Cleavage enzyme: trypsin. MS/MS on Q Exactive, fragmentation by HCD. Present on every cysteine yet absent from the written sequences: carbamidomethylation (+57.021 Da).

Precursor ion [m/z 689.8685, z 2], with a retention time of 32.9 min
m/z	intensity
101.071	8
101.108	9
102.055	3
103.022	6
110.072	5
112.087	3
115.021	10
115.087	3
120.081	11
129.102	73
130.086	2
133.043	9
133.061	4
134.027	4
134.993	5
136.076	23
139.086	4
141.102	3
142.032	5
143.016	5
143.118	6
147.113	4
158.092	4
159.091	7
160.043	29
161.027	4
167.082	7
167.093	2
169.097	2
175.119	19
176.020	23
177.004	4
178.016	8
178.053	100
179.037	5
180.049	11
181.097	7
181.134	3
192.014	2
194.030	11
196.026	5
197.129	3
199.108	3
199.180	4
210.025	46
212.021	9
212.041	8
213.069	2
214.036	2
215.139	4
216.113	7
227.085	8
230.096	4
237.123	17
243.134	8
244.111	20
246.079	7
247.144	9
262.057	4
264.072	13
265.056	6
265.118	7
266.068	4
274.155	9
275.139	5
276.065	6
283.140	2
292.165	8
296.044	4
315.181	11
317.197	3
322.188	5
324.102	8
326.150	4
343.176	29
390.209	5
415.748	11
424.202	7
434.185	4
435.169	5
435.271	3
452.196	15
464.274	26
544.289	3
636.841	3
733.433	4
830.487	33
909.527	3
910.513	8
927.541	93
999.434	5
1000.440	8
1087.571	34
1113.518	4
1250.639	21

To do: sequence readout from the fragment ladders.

Taking the precursor at m/z 689.8685 with its charge of 2+, we get a neutral mass of 1377.722 Da.

Take water plus a proton (19.018) as the start and read the y series from the C-terminus:
y1 175.119: +156.101 = R
y2 322.188: +147.069 = F
y3 435.271: +113.083 = L/I
y 733.433: +298.162 = a gap (residues unknown)
y 830.487: +97.054 = P
y 927.541: +97.054 = P
y 1087.571: +160.030 = C(+57.02)
y 1250.639: +163.068 = Y
Final y -> MH+: 128.09 = K

b series, read from the N-terminus, starting from a proton (1.007):
b2 292.165: +291.158 = a mass that would fit K + Y
b3 452.196: +160.031 = C(+57.02)

Putting the steps together: KYCPP{298.162}LFR. This is not a full sequence. L = Leu or Ile.

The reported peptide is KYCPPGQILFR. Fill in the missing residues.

298.162 Da is GQI, whose residues add up to 298.164.
The whole peptide comes to 1377.723 Da, against 1377.722 measured.

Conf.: 99%
Peak annotations:
101.071: immonium Q
101.108: a1+
112.087: immonium R-NH3
120.081: immonium F
133.043: immonium C(cam)
136.076: immonium Y
158.092: y1-NH3+
175.119: y1+
274.155: b2-H2O+
275.139: b2-NH3+
283.140: PGQ internal
292.165: b2+
322.188: y2+
415.748: y7++
424.202: a3+
434.185: b3-H2O+
435.169: b3-NH3+
435.271: y3+
452.196: b3+
464.274: y8++
544.289: y9++
733.433: y6+
830.487: y7+
910.513: y8-NH3+
927.541: y8+
1087.571: y9+
1250.639: y10+